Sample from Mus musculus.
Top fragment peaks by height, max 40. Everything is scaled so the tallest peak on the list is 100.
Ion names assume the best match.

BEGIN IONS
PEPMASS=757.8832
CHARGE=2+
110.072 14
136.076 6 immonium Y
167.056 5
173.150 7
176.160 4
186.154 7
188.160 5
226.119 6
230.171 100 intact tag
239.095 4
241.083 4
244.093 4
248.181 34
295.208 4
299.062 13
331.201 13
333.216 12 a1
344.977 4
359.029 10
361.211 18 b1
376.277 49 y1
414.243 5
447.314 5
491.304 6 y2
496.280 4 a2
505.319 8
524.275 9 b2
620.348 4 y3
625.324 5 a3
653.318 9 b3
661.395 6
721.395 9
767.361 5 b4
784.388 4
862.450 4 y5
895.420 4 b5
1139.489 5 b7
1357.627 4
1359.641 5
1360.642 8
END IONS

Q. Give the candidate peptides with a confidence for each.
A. [TMT6plex]-MYENQEN[Deamidated]K[TMT6plex] (99%)

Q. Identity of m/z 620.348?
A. m/z 620.348 corresponds to y3, i.e. the last 3 residues (ENK), charge 1+.